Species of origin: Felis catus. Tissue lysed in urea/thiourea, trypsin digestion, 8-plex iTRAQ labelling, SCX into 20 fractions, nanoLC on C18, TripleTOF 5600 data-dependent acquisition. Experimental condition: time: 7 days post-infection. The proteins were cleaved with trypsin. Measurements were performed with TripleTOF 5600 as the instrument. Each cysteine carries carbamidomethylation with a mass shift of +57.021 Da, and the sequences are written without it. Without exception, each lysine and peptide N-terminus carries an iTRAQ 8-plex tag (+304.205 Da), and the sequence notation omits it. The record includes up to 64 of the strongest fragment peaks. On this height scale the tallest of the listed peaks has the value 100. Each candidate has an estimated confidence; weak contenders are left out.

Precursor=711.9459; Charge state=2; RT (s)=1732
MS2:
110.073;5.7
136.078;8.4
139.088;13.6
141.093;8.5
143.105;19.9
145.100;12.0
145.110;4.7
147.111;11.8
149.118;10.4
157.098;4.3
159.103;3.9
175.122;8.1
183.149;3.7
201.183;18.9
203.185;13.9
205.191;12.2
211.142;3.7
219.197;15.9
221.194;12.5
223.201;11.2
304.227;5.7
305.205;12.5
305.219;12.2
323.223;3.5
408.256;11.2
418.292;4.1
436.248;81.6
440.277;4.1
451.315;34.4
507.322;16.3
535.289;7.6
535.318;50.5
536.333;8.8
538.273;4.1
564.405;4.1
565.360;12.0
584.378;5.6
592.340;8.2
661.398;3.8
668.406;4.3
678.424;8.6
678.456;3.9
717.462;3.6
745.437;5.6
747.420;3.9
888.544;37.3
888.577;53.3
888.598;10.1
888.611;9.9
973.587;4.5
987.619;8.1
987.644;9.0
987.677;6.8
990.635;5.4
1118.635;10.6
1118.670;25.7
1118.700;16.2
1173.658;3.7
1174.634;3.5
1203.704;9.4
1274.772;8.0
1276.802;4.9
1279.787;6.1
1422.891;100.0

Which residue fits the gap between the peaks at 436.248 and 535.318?
Subtraction gives 99.070, which matches the residue mass of valine (V) (99.068).

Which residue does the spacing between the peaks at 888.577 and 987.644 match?
Peak-to-peak difference 99.067; matches valine (V), residue mass 99.068.

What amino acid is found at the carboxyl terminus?
K = lysine.

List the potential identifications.
MVPLLNK, probability 0.98

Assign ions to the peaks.
a1 408.256
b1 436.248
y1 451.315
a2 507.322
b2 535.318
y2 565.360
y5 888.577
y6 987.644
precursor 1422.891

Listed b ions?
b1 and b2.